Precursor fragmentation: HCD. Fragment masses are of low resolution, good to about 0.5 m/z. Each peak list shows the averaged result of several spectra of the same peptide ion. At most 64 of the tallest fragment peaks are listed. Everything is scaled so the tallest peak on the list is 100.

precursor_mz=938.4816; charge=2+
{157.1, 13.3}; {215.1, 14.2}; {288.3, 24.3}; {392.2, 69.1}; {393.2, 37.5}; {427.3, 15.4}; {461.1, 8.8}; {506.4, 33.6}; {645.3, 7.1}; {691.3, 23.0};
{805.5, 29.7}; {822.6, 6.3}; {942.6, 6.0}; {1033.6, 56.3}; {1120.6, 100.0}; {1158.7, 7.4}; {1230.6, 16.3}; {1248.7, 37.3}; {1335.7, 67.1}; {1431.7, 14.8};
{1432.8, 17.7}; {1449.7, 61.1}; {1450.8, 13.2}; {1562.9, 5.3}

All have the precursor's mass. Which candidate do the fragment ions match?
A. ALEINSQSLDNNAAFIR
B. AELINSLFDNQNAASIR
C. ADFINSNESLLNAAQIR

Option A: ALEINSQSLDNNAAFIR.

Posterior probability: 0.99
Peak assignments:
288.3  y2
506.4  y4
691.3  y6
805.5  y7
461.1  y8^2
1033.6  y9
1120.6  y10
1248.7  y11
1335.7  y12
1449.7  y13
1562.9  y14
427.3  b4
1230.6  y11-H2O
1431.7  y13-H2O
1432.8  y13-NH3
157.1  y1-H2O or a2
1450.8  y13 13C